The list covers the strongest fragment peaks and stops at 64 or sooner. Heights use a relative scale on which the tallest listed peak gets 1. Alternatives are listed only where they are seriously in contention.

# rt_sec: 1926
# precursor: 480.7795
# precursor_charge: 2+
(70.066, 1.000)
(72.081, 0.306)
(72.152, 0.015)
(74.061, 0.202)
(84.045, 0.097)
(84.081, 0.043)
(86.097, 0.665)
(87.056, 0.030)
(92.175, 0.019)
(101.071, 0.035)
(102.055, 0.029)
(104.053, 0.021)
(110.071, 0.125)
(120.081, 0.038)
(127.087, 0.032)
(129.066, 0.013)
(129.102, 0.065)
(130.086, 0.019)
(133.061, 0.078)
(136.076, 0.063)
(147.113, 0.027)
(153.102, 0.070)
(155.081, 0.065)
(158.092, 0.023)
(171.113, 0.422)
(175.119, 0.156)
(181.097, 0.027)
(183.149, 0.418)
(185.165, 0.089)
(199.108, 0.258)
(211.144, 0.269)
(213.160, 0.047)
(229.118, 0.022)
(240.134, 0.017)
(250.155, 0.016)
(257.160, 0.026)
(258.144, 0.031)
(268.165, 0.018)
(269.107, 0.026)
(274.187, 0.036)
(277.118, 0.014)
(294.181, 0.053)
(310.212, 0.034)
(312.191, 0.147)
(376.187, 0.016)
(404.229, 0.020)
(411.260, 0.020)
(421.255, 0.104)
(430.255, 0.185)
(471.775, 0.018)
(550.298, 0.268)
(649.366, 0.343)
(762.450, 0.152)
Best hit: TPLVEFVR [0.99]
Calculated mass: 959.5440 Da; Matched intensity: 87%; From protein: DegT/DnrJ/EryC1/StrS aminotransferase (VSAL_I0171, B6EPC8); Position in protein: 4-11; Measured neutral mass: 959.544 Da
Peaks accounted for:
ion	m/z
immonium P	70.066
immonium V	72.081
a1	74.061
immonium E-H2O	84.045
immonium L/I	86.097
immonium E	102.055
immonium F	120.081
y1-NH3	158.092
a2	171.113
y1	175.119
b2-H2O	181.097
int PL-CO	183.149
int LV-CO	185.165
b2	199.108
int PL	211.144
int LV	213.160
int VE	229.118
y2-NH3	257.160
y2	274.187
int EF	277.118
b3-H2O	294.181
int PLV	310.212
b3	312.191
int VEF	376.187
y3-NH3	404.229
b4	411.260
y3	421.255
y7++	430.255
parent-H2O++	471.775
y4	550.298
y5	649.366
y6	762.450

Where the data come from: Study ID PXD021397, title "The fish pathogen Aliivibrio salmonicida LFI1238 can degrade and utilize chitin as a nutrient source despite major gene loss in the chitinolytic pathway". organism=Aliivibrio salmonicida LFI1238. Sample details: strain: LFI1238; medium: minimal medium with 1% beta-chitin as sole carbon source; time: mid-exponential phase. The proteins underwent trypsin digestion. Which instrument and fragmentation? Q Exactive and HCD.